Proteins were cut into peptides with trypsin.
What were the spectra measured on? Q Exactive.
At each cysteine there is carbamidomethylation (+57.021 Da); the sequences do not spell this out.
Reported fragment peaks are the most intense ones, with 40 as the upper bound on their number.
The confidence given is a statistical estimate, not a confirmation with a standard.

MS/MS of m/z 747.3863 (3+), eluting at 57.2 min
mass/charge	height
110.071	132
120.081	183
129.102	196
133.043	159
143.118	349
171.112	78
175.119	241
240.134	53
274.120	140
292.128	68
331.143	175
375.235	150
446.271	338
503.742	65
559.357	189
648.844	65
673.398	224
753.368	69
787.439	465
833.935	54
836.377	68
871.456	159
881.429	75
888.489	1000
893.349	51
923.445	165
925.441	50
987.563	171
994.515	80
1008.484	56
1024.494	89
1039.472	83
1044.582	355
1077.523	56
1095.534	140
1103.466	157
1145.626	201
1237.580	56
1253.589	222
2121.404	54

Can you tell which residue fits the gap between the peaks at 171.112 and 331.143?
Subtraction gives 160.031, which matches the residue mass of cysteine (C) with carbamidomethylation (160.031).

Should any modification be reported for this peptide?
None.

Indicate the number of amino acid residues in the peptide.
Length: 21 residues.

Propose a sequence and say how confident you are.
#1 AVCIVHNETATGVTNNLATVR	99%

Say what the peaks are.
110.071 (Imm-H) | 133.043 (Imm-C(cam)) | 143.118 (a2) | 171.112 (b2) | 175.119 (y1) | 274.120 (int CI) | 331.143 (b3) | 375.235 (y3) | 446.271 (y4) | 503.742 (b9-H2O²⁺) | 559.357 (y5) | 673.398 (y6) | 787.439 (y7) | 871.456 (y8-NH3) | 888.489 (y8) | 923.445 (b8) | 987.563 (y9) | 1024.494 (b9) | 1044.582 (y10) | 1077.523 (b10-H2O) | 1095.534 (b10) | 1145.626 (y11) | 1253.589 (b12)

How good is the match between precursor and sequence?
Theoretical m/z = 747.3866, thus error = -0.4 ppm.

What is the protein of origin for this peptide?
alanine--glyoxylate transaminase (LOC101055519, G8Z261), residues 140 to 160.

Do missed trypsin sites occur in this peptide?
None.

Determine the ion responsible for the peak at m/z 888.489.
m/z 888.489: y8, the last 8 residues (TNNLATVR), charge 1+.